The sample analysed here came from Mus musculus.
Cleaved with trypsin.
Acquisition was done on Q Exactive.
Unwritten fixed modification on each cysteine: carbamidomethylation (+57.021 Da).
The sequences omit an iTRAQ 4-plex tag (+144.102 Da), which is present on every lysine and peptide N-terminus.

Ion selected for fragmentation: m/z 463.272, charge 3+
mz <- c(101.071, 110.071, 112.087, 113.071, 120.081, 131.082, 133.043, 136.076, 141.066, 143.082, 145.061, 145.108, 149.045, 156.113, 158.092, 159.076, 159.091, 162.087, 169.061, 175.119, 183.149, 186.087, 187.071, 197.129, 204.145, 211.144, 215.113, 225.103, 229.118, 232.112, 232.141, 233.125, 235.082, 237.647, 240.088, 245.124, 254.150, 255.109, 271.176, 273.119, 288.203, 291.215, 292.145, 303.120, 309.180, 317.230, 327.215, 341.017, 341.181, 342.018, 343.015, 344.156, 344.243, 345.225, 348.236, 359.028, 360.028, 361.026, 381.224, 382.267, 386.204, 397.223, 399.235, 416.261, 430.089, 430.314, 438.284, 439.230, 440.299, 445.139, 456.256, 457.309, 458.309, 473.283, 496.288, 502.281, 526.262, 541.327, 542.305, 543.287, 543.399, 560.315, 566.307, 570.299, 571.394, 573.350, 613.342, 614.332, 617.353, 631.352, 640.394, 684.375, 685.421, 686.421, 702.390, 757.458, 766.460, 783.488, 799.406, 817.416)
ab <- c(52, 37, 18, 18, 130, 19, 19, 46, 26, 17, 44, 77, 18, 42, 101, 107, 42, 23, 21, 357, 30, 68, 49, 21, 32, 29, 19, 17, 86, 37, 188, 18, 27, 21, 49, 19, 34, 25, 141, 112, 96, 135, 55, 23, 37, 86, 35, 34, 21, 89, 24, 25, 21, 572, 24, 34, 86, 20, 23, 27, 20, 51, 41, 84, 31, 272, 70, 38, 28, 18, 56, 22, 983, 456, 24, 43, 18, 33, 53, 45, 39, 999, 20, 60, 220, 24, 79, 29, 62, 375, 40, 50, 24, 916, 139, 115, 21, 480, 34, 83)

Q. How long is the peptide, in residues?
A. Its length is 12 residues.

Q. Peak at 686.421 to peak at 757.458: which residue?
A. The residue matching the gap of 71.037 is alanine (A), residue mass 71.037.

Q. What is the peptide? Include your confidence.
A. SLLLDAASGQLR
Assignment confidence: very strong, 99%
Alternative assignments: n/a

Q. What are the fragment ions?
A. 101.071: Q immonium; 112.087: R-NH3 immonium; 131.082: int(AS-CO); 141.066: int(AS-H2O); 143.082: int(AA); 145.061: int(SG); 145.108: cleaved tag; 158.092: y1-NH3; 159.076: int(AS); 175.119: y1; 186.087: int(GQ); 187.071: int(DA); 204.145: a1; 229.118: int(LD); 232.141: b1; 255.109: int(SGQ-H2O); 271.176: y2-NH3; 273.119: int(SGQ); 288.203: y2; 317.230: a2; 327.215: b2-H2O; 344.156: int(ASGQ); 345.225: b2; 386.204: int(SGQL); 399.235: y3-NH3; 416.261: y3; 430.314: a3; 440.299: b3-H2O; 456.256: y4-NH3; 458.309: b3; 473.283: y4; 542.305: y5-H2O; 543.287: y5-NH3; 543.399: a4; 560.315: y5; 571.394: b4; 613.342: y6-H2O; 614.332: y6-NH3; 631.352: y6; 684.375: y7-H2O; 686.421: b5; 702.390: y7; 757.458: b6; 799.406: y8-H2O; 817.416: y8

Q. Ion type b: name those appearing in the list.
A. b1, b2, b3, b4, b5 and b6.

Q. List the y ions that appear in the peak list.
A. y1, y2, y3, y4, y5, y6, y7 and y8.

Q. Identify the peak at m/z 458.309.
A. The m/z 458.309 peak is b3, meaning the first 3 residues (SLL), charge 1+.

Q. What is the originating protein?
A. Putative phospholipase B-like 2 (Plbd2, Q3TCN2), residues 68 to 79.